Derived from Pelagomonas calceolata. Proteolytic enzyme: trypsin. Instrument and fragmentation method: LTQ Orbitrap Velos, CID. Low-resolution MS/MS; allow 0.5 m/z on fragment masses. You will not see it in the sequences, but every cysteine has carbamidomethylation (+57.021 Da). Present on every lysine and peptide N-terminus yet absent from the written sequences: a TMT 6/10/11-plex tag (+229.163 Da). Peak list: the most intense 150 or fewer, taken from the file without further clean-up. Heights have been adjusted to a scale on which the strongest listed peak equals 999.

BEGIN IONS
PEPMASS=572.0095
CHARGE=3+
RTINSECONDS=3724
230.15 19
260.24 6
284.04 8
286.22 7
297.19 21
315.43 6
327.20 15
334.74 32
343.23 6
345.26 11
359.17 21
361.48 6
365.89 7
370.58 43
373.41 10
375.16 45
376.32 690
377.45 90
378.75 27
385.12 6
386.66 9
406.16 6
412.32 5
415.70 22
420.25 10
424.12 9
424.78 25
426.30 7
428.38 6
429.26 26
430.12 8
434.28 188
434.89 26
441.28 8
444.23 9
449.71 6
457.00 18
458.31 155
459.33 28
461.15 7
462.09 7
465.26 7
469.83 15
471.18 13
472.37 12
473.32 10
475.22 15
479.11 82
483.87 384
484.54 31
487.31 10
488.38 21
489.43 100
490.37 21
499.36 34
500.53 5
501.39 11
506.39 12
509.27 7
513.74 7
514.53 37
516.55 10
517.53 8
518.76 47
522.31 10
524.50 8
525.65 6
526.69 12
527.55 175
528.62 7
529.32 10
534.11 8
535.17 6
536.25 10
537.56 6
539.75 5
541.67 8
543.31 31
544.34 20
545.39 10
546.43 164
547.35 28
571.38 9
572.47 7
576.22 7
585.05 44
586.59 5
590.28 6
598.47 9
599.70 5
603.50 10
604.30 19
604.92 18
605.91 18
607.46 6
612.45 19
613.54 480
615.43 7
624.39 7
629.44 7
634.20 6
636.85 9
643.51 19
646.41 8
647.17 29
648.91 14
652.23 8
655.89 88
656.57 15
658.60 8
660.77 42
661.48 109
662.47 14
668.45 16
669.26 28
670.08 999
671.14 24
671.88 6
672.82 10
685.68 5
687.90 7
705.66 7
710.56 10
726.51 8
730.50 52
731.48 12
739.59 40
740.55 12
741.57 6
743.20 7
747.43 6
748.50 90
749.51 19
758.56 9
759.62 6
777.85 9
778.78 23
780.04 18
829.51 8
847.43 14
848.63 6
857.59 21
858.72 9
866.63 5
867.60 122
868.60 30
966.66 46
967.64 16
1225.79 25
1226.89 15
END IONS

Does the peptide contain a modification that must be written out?
No.

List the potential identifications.
IDLPAQVSDGIK (99%)

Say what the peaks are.
b11++: 670.08
y1: 376.32
b10++: 613.54
b7++: 483.87
b6++: 434.28
b8++: 527.55
y3: 546.43
b2: 458.31
b6: 867.60
y4: 661.48
y2: 489.43
y5: 748.50
y1 isotope: 377.45
y5-H2O: 730.50
b7: 966.66
b9++: 585.05
b5: 739.59
b6 isotope: 868.60
b2 isotope: 459.33
y3 isotope: 547.35
b10: 1225.79
y2 isotope: 490.37
y7++: 488.38
y5 isotope: 749.51
b7 isotope: 967.64
b10 isotope: 1226.89
y4 isotope: 662.47
b5 isotope: 740.55
y5-H2O isotope: 731.48

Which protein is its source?
H(+)-exporting diphosphatase (PECAL_2P14080, A0A8J2SDE3), residues 37 to 48.

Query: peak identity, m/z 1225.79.
Assignment for m/z 1225.79: b10, i.e. the first 10 residues (IDLPAQVSDG), charge 1+.

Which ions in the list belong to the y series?
y1, y2, y3, y4, y5 and y7.

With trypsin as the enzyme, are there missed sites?
None.